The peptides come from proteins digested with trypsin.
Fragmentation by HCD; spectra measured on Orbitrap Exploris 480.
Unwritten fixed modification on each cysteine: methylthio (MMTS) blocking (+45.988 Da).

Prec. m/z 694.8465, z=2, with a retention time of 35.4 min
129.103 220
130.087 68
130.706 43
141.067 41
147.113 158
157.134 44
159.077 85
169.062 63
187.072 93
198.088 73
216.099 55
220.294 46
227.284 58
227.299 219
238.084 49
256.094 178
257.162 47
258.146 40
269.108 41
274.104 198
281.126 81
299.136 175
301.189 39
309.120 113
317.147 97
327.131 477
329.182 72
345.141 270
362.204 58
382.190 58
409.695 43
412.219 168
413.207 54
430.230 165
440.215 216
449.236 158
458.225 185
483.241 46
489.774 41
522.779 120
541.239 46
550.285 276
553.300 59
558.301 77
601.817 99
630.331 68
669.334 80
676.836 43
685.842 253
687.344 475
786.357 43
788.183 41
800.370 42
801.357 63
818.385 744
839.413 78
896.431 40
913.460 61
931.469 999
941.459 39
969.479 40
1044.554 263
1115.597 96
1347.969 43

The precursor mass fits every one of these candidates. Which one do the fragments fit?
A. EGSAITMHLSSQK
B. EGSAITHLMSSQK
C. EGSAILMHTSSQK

Answer: C (EGSAILMHTSSQK). Series b and y, matched ions: 14 for A, 14 for B and 19 for C.

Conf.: 99%
Peak labels: 931.469 -> y8; 818.385 -> y7; 327.131 -> b4-H2O; 687.344 -> y6; 550.285 -> y5; 345.141 -> b4; 1044.554 -> y9; 685.842 -> prec-H2O^2; 129.103 -> y1-H2O; 440.215 -> b5-H2O; 274.104 -> b3; 458.225 -> b5; 256.094 -> b3-H2O; 430.230 -> a5; 147.113 -> y1; 449.236 -> y4; 522.779 -> y9^2; 601.817 -> y11^2; 317.147 -> a4; 1115.597 -> y10; 187.072 -> b2; 159.077 -> a2; 669.334 -> y6-H2O; 839.413 -> b8; 558.301 -> y10^2; 198.088 -> int(SQ-H2O); 329.182 -> int(GSAI); 130.087 -> y1-NH3; 630.331 -> y12^2; 169.062 -> b2-H2O; 801.357 -> y7-NH3; 913.460 -> y8-H2O; 553.300 -> b6-H2O; 382.190 -> int(LMH); 362.204 -> y3; 216.099 -> int(SQ); 257.162 -> y2-H2O; 483.241 -> int(LMHT); 409.695 -> y7^2; 800.370 -> y7-H2O; 269.108 -> int(MH); 258.146 -> y2-NH3